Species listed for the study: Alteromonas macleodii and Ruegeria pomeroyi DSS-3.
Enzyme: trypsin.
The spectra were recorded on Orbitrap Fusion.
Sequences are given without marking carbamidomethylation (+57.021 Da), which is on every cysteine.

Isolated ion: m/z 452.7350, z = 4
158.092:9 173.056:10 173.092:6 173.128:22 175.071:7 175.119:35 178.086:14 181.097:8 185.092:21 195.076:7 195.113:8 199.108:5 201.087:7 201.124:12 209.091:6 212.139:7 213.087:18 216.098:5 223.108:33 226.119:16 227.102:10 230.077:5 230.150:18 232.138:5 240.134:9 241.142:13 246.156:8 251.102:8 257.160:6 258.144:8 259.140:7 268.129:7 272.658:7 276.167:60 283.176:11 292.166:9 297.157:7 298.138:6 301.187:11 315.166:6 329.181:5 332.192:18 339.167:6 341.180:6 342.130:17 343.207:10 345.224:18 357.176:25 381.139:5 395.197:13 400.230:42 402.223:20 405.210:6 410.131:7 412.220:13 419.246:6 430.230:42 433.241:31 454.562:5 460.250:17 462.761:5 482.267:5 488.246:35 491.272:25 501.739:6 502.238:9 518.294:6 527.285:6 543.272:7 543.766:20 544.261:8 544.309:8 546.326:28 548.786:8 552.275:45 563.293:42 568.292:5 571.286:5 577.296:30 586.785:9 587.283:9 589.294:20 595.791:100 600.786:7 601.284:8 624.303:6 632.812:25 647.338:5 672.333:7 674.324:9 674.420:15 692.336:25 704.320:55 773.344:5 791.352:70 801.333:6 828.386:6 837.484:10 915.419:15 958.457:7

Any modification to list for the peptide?
No, none to report.

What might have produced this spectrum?
TKAEPQGDGSYKITGQK
Reliability: 0.99

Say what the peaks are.
* 212.139 = b2-H2O
* 230.077 = int. GDG
* 230.150 = b2
* 257.160 = y2-H2O
* 258.144 = y2-NH3
* 283.176 = b3-H2O
* 298.138 = int. AEP
* 301.187 = b3
* 315.166 = y3-NH3
* 329.181 = int. KAE
* 332.192 = y3
* 412.220 = b4-H2O
* 419.246 = y7²⁺
* 430.230 = b4
* 433.241 = y4
* 462.761 = y8²⁺
* 482.267 = y9-H2O²⁺
* 491.272 = y9²⁺
* 527.285 = b5
* 546.326 = y5
* 548.786 = y10²⁺
* 568.292 = y11-H2O²⁺
* 577.296 = y11²⁺
* 632.812 = y12-NH3²⁺
* 674.420 = y6
* 837.484 = y7

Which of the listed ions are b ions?
b2, b3, b4 and b5.

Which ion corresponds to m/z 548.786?
m/z 548.786 represents y10²⁺, namely the last 10 residues (DGSYKITGQK), charge 2+.

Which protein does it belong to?
3-methylmercaptopropionyl-CoA dehydrogenase (SPO2915, Q5LPD3, Ruegeria pomeroyi), residues 177 to 193.